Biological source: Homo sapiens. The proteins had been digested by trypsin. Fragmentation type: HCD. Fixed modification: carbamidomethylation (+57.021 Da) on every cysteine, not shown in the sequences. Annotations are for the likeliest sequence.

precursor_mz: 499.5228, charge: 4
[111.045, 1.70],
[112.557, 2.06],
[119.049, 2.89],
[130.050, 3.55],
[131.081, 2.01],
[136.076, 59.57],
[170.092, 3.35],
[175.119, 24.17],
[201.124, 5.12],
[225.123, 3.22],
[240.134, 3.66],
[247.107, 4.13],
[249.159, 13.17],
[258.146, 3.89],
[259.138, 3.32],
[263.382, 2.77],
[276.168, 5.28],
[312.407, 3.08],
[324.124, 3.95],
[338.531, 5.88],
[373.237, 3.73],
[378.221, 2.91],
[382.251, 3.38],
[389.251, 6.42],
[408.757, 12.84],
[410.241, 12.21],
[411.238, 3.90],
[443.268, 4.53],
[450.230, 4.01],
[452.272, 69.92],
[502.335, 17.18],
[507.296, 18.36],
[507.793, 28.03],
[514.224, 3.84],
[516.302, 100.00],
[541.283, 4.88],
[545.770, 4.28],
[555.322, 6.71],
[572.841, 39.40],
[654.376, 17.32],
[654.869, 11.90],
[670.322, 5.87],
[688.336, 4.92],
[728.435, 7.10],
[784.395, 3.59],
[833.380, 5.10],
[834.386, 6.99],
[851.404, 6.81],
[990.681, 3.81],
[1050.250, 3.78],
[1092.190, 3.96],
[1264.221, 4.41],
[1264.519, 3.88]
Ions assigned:
516.302,y9^2
452.272,y8^2
136.076,immonium Y
572.841,y10^2
507.793,y9-17^2
175.119,y1
507.296,y9-18^2
654.376,y11^2
502.335,y4
249.159,y6^3
408.757,y7^2
410.241,b4-18
728.435,y6-17
851.404,b7
389.251,y3
670.322,b6-18
276.168,y2
833.380,b7-18
688.336,b6
541.283,b5-18
443.268,y8-18^2
258.146,b2
373.237,y6^2
240.134,b2-18
259.138,y2-17
Matches:
#1 EKVAMEYLQSASRILTR, 0.99
Modifications: none
Chemical formula: C86H147N25O27S
Theoretical neutral mass: 1994.0619 Da
Mass error: +0.1 ppm
Matched intensity: 81%
Source protein: Receptor-type tyrosine-protein phosphatase R (PTPRR, Q15256)
Residues: 364-380
Taxon: Homo sapiens
Measured neutral mass: 1994.062 Da
Residues the ladder does not order: E1-K2, V3-E6, S12-R13